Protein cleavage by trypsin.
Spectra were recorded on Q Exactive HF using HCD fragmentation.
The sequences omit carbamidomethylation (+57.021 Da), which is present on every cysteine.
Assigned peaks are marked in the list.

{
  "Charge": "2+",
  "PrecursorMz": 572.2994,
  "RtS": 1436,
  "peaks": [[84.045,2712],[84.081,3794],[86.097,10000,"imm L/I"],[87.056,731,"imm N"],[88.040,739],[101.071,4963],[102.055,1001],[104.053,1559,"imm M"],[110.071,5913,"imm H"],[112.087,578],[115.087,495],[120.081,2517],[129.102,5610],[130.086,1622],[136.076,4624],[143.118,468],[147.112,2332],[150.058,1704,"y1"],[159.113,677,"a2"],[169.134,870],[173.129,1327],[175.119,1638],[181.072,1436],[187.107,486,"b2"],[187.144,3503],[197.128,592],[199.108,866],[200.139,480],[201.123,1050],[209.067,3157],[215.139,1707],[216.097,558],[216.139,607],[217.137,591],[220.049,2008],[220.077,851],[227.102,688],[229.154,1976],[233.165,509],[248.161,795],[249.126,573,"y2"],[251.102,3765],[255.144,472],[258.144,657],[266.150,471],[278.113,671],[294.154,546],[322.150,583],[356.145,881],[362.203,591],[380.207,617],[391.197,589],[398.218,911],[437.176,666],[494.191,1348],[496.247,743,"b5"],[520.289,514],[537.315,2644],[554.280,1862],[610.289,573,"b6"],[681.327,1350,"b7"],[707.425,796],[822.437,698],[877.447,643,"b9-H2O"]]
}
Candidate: SVTHANALTVM - 70%